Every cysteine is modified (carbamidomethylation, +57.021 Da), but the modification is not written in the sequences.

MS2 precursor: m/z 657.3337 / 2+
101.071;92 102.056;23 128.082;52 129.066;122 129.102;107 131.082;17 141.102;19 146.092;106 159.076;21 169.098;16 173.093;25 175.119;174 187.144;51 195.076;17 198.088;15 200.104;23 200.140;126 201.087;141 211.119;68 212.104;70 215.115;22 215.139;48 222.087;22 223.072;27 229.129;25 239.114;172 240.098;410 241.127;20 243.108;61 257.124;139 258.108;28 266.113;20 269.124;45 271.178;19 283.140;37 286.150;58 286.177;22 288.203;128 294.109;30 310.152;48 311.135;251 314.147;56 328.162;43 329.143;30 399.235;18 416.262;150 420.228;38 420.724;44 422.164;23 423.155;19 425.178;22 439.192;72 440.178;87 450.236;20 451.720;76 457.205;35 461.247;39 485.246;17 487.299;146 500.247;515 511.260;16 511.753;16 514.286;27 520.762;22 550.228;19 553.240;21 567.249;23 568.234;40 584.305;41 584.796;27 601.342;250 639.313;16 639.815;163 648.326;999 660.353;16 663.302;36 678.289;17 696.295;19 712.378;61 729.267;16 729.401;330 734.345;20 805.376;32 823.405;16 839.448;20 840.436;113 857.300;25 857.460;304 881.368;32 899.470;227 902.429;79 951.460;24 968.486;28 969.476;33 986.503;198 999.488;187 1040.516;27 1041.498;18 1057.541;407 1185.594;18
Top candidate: QQAEQQNAQLR
Probability: 0.99
PTMs: none | Share of listed intensity explained: 64% | Cleavages seen: 10 of 10 | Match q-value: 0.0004 | From protein: LTXXQ motif family protein (C7S16_2500, A0AAW9CZ55) | Protein positions: 111-121 | Taxon: Burkholderia thailandensis | Precursor neutral mass: 1312.653 Da | Residues whose order the peaks leave open: none
Labelled peaks: 101.071 [a1] | 102.056 [immonium E] | 173.093 [int(AE-CO)] | 175.119 [y1] | 200.104 [int(QA)] | 201.087 [int(AE)] | 215.115 [int(QN-CO)] | 229.129 [a2] | 239.114 [b2-H2O] | 240.098 [b2-NH3] | 243.108 [int(QN)] | 257.124 [b2] | 258.108 [int(EQ)] | 271.178 [y2-NH3] | 288.203 [y2] | 310.152 [b3-H2O] | 311.135 [b3-NH3] | 314.147 [int(QNA)] | 328.162 [b3] | 329.143 [int(QAE)] | 399.235 [y3-NH3] | 416.262 [y3] | 420.724 [y7-NH3++] | 439.192 [b4-H2O] | 440.178 [b4-NH3] | 457.205 [b4] | 485.246 [y8-NH3++] | 487.299 [y4] | 520.762 [y9-NH3++] | 567.249 [b5-H2O] | 568.234 [b5-NH3] | 601.342 [y5] | 648.326 [p-H2O++] | 696.295 [b6-NH3] | 712.378 [y6-NH3] | 729.401 [y6] | 840.436 [y7-NH3] | 857.460 [y7] | 881.368 [b8-NH3] | 968.486 [y8-H2O] | 969.476 [y8-NH3] | 986.503 [y8] | 1040.516 [y9-NH3] | 1057.541 [y9] | 1185.594 [y10]

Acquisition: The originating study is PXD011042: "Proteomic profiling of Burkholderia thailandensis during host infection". Species listed for the study: Homo sapiens and Burkholderia thailandensis. Experimental condition: extract: total lysate (input); fraction: gel band 10. The sample was digested using trypsin. The experiment used Q Exactive as its mass spectrometer.